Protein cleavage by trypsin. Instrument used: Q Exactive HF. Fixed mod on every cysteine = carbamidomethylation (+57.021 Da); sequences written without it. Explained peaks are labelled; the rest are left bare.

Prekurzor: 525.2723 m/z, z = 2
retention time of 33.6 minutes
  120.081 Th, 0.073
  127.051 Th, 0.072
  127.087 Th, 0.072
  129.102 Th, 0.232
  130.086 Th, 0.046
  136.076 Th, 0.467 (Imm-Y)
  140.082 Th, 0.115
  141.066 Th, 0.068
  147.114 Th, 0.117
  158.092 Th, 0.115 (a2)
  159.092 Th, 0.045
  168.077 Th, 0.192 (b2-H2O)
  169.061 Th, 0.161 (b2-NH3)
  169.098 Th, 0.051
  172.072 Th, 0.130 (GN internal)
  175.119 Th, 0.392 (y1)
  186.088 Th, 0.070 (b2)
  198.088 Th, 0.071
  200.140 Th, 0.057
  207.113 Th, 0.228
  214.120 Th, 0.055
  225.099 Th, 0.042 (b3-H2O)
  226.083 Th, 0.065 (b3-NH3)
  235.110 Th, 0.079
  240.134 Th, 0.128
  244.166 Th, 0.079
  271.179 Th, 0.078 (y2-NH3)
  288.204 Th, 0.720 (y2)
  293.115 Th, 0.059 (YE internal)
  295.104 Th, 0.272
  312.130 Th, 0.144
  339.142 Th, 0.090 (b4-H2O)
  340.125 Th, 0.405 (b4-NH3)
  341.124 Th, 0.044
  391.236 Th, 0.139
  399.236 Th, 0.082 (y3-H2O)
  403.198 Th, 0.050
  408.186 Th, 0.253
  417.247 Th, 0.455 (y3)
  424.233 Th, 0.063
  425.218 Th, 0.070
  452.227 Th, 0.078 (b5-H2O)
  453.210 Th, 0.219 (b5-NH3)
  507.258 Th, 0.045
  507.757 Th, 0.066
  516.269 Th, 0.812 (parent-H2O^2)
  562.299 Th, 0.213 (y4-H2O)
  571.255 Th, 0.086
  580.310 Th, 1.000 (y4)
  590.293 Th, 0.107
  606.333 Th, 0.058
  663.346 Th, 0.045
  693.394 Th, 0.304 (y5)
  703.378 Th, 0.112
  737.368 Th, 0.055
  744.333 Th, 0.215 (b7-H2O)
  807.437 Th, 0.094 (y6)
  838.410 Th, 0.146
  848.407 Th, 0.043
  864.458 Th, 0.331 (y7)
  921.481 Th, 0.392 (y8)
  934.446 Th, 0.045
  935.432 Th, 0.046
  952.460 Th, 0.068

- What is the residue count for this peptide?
  It has 9 residues.

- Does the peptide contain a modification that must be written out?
  No, none.

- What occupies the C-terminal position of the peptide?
  Arginine, written R.

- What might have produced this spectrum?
  QGGNIYEIR (prob. 99%)

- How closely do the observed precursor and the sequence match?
  Error -0.1 ppm vs. calculated m/z 525.2724.